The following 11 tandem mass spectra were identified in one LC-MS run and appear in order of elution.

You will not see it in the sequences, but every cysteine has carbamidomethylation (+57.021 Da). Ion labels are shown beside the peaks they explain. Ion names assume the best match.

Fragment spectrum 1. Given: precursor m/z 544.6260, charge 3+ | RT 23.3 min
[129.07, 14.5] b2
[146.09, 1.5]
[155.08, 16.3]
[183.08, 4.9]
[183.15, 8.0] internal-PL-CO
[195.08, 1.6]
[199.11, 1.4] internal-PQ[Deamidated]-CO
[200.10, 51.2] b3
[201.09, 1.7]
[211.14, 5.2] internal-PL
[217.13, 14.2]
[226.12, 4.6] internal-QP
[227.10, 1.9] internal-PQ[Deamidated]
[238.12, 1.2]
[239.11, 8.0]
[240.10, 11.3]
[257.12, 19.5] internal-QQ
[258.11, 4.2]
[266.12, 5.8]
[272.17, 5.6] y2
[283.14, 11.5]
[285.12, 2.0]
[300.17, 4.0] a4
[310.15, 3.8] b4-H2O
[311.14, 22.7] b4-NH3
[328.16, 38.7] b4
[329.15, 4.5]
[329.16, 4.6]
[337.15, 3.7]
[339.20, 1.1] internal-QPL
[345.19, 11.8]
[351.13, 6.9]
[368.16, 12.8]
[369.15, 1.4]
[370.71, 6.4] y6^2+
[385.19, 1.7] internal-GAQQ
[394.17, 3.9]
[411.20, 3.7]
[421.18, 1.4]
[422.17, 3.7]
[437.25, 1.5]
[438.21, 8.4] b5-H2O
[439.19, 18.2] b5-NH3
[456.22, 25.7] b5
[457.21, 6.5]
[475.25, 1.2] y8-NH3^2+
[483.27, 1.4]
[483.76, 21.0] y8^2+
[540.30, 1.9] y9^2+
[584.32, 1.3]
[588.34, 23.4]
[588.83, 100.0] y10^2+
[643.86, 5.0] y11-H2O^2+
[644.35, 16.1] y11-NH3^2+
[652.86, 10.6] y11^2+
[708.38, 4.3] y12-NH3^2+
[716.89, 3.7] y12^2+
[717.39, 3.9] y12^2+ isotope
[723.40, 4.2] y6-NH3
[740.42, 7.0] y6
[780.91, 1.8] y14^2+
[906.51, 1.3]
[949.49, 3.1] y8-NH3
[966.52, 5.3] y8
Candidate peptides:
* AGAQQPLPQ[Deamidated]PQSRPR (firm, 99%)
Mods: deamidation on Q9
Protein: Chondroitin sulfate synthase 3 (CHSY3, Q70JA7)
Taxon: Homo sapiens

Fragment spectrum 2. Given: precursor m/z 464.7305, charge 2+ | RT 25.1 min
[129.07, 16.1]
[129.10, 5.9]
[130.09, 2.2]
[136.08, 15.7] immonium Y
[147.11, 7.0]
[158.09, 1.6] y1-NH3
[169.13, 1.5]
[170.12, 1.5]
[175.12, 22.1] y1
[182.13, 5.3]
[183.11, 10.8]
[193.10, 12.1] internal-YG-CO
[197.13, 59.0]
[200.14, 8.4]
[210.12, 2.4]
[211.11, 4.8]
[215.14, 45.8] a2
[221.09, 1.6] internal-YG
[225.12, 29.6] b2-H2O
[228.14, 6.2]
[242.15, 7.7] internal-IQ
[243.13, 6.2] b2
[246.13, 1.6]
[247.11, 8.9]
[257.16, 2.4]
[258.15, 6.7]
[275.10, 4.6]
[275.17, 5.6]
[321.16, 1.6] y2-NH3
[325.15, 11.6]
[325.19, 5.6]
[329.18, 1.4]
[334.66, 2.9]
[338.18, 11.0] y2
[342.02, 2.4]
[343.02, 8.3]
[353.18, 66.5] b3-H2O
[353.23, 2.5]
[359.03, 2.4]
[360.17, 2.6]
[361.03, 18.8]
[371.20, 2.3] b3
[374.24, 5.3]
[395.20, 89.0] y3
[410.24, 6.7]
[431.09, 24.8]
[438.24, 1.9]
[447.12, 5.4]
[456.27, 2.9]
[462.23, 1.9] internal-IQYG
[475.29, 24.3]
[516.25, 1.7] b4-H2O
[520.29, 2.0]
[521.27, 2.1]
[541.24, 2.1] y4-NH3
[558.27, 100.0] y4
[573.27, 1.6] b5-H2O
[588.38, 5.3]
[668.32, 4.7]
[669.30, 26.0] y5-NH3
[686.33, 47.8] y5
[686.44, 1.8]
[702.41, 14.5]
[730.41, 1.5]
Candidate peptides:
* EIQYGYR (firm, 99%)
Mods: none

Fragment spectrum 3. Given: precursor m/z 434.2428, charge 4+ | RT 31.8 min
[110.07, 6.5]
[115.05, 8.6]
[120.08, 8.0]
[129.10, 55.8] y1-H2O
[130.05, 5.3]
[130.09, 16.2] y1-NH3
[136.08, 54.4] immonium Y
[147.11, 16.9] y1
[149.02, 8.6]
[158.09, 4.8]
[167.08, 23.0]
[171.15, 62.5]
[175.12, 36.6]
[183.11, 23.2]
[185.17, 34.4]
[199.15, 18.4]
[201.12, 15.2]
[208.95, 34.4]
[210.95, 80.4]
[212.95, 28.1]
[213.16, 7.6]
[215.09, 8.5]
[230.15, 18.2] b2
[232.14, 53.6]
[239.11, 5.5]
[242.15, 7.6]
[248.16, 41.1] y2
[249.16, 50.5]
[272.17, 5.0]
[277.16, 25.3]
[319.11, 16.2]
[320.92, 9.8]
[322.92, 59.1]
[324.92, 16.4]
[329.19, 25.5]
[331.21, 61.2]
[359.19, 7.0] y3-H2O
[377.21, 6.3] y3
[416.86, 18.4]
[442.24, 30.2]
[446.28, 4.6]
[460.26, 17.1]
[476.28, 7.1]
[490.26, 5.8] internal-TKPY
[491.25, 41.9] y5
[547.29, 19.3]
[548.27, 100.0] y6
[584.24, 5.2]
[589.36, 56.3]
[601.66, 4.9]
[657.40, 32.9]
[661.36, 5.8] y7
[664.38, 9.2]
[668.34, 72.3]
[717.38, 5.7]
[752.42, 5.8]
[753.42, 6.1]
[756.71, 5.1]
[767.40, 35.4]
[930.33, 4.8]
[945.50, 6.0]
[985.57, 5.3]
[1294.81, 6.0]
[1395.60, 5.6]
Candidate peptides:
* KTKPYIQVDIGGGQ[Deamidated]TK (good, 90%)
Mods: deamidation on Q14
Protein: Endoplasmic reticulum chaperone BiP (HSPA5, P11021)
Taxon: Homo sapiens

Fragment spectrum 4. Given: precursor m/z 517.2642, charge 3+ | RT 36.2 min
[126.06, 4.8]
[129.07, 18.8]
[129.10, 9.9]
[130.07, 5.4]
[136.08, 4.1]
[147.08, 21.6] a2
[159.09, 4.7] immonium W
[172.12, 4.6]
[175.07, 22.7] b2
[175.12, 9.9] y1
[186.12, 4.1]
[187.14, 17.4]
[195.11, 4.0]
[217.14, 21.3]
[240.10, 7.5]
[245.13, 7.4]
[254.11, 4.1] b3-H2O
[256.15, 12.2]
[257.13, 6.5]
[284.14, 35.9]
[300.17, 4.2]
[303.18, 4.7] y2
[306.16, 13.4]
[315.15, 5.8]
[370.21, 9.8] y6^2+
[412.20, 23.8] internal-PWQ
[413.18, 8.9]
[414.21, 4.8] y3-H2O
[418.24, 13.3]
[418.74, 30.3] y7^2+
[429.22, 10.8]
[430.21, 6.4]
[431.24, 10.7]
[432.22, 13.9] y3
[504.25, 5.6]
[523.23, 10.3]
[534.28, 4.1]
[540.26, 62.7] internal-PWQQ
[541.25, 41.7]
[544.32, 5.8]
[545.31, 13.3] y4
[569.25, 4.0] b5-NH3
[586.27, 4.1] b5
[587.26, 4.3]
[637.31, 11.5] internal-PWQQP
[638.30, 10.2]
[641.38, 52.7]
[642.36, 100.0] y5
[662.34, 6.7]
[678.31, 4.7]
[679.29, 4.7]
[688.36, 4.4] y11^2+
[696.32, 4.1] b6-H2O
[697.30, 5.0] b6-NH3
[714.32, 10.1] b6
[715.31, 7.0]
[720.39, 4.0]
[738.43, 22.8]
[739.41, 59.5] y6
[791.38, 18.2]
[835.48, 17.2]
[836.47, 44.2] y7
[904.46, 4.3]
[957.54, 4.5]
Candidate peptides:
* SSPWQQPPPLQ[Deamidated]QR (good, 90%)
* SSPWQQPPPLQQ[Deamidated]R (speculative, 5%)
The site of the modification is ambiguous.
Mods: deamidation on Q11
Protein: Chondroitin sulfate synthase 3 (CHSY3, Q70JA7)
Taxon: Homo sapiens

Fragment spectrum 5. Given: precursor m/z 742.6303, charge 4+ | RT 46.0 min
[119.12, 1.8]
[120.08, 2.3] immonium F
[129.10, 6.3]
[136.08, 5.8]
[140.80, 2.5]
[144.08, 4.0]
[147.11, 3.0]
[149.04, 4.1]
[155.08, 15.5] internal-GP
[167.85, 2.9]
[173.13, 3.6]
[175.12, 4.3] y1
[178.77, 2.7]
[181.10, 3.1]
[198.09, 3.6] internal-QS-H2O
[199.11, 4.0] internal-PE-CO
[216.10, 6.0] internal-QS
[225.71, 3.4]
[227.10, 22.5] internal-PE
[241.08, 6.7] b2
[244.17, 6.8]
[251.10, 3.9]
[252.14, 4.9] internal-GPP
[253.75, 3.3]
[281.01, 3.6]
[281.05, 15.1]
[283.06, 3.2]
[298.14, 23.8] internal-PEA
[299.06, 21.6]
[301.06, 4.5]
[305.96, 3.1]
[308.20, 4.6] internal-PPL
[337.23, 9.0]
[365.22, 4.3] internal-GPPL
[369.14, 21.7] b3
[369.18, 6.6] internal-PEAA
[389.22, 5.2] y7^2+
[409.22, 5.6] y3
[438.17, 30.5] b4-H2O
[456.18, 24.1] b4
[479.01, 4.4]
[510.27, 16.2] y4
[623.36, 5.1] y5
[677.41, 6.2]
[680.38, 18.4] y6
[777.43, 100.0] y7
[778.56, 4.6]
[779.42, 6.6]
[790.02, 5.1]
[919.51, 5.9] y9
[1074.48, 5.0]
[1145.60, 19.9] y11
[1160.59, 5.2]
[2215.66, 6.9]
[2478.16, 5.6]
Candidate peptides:
* [Gln->pyro-Glu]-QEQSPPPARQDLQGPPLPEAAPGITSFR (good, 90%)
Mods: cyclisation to pyroglutamate on the N-terminus
Protein: Chondroitin sulfate synthase 3 (CHSY3, Q70JA7)
Taxon: Homo sapiens

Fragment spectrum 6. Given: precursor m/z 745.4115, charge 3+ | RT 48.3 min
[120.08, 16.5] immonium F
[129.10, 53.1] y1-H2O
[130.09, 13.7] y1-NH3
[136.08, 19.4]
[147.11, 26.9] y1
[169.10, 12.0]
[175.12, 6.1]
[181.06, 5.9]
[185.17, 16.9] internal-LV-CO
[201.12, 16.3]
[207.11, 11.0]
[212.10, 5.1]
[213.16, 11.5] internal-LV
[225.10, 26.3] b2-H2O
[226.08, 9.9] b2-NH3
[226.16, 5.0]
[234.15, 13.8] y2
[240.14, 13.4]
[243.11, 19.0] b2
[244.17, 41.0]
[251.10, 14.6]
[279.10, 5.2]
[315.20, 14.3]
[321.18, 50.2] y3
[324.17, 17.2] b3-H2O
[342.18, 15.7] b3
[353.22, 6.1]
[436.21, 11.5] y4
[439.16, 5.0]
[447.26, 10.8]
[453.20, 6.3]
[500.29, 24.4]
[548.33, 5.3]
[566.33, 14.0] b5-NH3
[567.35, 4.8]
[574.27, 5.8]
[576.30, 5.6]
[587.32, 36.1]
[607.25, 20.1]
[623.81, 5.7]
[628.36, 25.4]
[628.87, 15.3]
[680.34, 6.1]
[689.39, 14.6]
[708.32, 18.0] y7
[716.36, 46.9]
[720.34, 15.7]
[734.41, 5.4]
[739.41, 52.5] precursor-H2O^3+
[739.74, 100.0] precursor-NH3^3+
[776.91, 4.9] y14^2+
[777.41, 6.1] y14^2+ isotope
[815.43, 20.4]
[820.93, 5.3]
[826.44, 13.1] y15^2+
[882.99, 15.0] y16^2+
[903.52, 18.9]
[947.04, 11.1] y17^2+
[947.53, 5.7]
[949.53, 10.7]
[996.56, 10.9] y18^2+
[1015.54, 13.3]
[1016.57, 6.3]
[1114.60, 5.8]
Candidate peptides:
* QNVKLVIILFSRDSGQDSSK (firm, 99%)
Mods: none
Protein: Chondroitin sulfate synthase 3 (CHSY3, Q70JA7)
Taxon: Homo sapiens

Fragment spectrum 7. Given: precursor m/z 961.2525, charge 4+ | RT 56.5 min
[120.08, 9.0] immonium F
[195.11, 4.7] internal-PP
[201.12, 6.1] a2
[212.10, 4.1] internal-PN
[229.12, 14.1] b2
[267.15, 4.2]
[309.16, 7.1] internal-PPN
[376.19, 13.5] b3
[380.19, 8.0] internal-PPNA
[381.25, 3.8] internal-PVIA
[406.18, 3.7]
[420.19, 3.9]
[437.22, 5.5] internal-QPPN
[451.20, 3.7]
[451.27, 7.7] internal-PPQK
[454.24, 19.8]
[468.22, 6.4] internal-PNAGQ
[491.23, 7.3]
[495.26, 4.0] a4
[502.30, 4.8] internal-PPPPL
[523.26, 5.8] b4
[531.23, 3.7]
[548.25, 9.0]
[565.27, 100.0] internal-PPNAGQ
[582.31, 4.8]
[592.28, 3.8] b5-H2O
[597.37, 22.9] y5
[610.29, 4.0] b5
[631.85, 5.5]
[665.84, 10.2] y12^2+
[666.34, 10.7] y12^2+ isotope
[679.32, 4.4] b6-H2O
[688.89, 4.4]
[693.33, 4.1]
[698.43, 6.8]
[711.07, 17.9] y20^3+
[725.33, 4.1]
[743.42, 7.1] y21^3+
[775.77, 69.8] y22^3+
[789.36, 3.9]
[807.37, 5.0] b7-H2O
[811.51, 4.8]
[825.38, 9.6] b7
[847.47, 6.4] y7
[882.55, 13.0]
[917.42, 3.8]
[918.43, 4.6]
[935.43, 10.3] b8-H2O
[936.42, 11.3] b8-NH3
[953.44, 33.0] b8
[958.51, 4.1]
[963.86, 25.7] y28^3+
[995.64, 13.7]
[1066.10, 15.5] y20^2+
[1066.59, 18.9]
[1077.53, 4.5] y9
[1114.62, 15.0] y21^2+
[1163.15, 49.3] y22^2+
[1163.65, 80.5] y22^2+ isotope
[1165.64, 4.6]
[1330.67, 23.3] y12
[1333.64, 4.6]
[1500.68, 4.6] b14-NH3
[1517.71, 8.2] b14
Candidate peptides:
* VEFFSSQQPPNAGQPPPPLPVIALPGVDDSYPPQKK (good, 90%)
Mods: none
Protein: Chondroitin sulfate synthase 3 (CHSY3, Q70JA7)
Taxon: Homo sapiens

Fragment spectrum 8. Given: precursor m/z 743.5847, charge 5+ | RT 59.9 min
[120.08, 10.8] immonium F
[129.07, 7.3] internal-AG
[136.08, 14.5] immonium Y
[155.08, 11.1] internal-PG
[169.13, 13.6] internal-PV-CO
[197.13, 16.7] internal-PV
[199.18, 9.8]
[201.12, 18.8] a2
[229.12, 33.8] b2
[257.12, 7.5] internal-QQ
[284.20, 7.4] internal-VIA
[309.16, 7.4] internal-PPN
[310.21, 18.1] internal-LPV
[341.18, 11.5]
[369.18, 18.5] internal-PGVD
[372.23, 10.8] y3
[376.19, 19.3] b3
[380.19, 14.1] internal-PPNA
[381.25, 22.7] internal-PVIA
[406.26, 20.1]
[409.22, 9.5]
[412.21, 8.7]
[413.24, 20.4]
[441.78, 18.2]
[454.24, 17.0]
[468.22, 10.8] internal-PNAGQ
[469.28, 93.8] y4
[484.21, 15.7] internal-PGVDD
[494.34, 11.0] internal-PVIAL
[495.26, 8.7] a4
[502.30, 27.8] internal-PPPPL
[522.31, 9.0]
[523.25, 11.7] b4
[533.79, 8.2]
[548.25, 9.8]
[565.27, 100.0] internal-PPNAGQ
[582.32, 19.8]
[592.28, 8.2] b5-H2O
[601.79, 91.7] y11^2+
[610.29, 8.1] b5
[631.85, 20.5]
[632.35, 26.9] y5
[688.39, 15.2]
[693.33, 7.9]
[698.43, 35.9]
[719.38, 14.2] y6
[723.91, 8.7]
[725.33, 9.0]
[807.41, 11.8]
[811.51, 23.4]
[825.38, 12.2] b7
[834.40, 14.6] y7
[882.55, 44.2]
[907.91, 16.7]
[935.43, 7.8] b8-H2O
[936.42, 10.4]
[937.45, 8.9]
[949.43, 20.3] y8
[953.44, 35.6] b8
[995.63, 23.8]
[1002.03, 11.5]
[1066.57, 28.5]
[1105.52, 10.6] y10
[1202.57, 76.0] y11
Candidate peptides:
* VEFFSSQQPPNAGQPPPPLPVIALPGVDDSYPPQK (good, 90%)
Mods: none
Protein: Chondroitin sulfate synthase 3 (CHSY3, Q70JA7)
Taxon: Homo sapiens

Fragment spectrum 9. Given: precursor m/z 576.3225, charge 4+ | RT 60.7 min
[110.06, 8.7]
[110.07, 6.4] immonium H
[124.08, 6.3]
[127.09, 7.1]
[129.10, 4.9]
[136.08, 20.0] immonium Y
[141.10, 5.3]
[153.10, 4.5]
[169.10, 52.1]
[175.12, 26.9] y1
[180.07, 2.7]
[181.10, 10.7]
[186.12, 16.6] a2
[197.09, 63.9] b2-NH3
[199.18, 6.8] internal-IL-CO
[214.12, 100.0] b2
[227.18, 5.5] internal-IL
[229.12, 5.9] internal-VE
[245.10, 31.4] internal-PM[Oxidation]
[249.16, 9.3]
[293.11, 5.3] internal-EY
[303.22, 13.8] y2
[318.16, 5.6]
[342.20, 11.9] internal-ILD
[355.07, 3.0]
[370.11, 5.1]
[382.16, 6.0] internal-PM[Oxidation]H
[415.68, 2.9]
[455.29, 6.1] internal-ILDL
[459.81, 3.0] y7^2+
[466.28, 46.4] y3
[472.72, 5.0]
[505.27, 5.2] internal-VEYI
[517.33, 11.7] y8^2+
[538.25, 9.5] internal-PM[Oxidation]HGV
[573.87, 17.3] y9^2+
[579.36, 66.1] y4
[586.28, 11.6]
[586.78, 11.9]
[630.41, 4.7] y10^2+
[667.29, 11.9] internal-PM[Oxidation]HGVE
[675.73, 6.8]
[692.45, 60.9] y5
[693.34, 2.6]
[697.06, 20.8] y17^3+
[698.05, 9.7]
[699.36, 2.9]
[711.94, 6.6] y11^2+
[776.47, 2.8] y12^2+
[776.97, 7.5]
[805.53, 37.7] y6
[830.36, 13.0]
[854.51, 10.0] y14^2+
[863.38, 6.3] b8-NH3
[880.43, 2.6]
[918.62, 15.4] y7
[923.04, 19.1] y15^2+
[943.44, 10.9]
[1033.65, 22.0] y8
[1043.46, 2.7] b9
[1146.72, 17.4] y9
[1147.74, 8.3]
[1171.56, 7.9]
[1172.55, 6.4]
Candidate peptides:
* VNPM[Oxidation]HGVEYILDLLLLYKR (firm, 99%)
Mods: oxidation on M4
Protein: Chondroitin sulfate synthase 3 (CHSY3, Q70JA7)
Taxon: Homo sapiens

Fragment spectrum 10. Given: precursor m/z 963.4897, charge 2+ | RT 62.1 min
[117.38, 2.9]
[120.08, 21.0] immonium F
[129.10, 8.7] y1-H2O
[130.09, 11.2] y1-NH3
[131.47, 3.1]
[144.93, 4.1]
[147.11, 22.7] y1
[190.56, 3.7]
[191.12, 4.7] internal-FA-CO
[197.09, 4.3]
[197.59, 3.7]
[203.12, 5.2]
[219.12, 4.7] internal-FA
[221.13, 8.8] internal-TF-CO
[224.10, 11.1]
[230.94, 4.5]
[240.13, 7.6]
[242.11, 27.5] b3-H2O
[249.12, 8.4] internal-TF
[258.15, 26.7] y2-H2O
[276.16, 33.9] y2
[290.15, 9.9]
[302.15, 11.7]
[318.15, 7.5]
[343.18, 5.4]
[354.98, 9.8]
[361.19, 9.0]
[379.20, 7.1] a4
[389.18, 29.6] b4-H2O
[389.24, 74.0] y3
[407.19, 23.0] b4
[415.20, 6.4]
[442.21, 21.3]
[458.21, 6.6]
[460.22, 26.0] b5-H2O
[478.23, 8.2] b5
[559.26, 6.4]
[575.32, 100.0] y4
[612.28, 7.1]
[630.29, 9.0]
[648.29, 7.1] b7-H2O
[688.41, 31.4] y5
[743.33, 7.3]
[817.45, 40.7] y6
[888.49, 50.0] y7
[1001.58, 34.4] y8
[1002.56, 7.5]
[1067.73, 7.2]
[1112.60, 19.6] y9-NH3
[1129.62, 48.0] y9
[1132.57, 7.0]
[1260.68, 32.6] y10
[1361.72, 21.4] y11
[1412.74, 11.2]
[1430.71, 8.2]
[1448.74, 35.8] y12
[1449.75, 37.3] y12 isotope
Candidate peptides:
* ASTFASTMQLAELWLEK (firm, 99%)
Mods: none
Protein: Chondroitin sulfate synthase 3 (CHSY3, Q70JA7)
Taxon: Homo sapiens

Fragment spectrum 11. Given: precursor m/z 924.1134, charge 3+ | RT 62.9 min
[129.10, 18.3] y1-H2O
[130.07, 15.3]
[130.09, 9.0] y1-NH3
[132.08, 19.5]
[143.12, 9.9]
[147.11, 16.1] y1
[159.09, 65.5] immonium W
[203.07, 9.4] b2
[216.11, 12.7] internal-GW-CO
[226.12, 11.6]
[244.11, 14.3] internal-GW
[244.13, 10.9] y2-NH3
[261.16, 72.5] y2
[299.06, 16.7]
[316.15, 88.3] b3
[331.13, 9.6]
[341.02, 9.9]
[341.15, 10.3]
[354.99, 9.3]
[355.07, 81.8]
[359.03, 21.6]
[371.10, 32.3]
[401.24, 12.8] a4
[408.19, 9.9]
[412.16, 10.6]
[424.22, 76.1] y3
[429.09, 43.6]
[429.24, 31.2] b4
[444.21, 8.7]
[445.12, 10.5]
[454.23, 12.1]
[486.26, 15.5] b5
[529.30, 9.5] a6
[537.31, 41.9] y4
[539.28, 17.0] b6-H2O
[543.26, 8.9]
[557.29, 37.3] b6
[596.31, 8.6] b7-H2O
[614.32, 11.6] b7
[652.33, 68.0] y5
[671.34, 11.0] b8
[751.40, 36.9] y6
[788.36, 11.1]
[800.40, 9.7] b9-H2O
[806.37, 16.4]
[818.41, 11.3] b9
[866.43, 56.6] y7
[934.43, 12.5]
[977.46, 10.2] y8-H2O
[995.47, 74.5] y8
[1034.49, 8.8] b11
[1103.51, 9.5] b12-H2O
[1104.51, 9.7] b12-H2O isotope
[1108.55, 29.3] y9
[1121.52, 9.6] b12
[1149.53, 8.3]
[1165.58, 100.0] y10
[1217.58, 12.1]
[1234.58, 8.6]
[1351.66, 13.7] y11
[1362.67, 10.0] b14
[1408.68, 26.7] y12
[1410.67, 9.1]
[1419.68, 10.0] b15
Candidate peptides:
* SDLLGAGGFDTSIQGWGLEDVDLYNK (firm, 99%)
Mods: none
Protein: Chondroitin sulfate synthase 3 (CHSY3, Q70JA7)
Taxon: Homo sapiens

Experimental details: The biological source of the sample is Homo sapiens. Digestion of the proteins employed trypsin. Fragmentation was done with HCD.